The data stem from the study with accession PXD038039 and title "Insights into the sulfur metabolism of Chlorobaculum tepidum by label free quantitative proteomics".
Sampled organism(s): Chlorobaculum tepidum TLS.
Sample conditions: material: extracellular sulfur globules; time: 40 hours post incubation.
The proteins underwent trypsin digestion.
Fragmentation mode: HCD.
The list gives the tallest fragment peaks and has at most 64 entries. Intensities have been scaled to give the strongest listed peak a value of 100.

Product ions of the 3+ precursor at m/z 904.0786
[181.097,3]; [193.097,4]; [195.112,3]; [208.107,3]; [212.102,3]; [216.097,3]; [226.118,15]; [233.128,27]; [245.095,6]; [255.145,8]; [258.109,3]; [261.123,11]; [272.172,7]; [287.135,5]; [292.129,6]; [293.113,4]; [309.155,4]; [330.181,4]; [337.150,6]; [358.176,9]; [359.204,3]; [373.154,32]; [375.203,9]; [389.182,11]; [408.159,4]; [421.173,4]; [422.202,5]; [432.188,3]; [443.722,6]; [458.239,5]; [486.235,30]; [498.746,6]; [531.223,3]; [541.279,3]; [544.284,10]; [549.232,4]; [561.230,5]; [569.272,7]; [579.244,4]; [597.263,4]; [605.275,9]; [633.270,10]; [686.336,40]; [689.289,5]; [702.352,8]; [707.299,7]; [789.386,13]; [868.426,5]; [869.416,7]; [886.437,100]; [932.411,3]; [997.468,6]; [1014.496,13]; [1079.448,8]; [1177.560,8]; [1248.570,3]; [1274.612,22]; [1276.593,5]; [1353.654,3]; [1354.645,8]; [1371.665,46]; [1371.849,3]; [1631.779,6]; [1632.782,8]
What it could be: {"ASAGYEQPQM[Oxidation]PYPPYQPSGTGGASPR": "99%"}
Modified residues: oxidation on M10
Calculated monoisotopic mass: 2709.2129 Da
Bonds covered: 15 of 25
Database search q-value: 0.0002
Peak assignments: internal PP = 195.112; b3-H2O = 212.102; internal SAG = 216.097; internal QP = 226.118; internal PY-CO = 233.128; internal M[Oxidation]P = 245.095; y2-NH3 = 255.145; internal EQ = 258.109; internal PY = 261.123; y2 = 272.172; b4 = 287.135; internal YQ = 292.129; internal YE = 293.113; internal PYP = 358.176; y3 = 359.204; internal PQM[Oxidation] = 373.154; internal PYQ = 389.182; internal M[Oxidation]PY = 408.159; internal YEQ = 421.173; b5-H2O = 432.188; y10 2+ = 443.722; internal PPYQ = 486.235; y11-H2O 2+ = 498.746; y6 = 544.284; b6-H2O = 561.230; b6 = 579.244; internal PQM[Oxidation]PY = 633.270; y14 2+ = 686.336; b7-H2O = 689.289; y8 = 702.352; b7 = 707.299; y9 = 789.386; y10-H2O = 868.426; y10-NH3 = 869.416; y10 = 886.437; b9 = 932.411; y11-NH3 = 997.468; y11 = 1014.496; b10 = 1079.448; y12 = 1177.560; y13 = 1274.612; y14-H2O = 1353.654; y14-NH3 = 1354.645; y14 = 1371.665; y16 = 1631.779; y16 isotope = 1632.782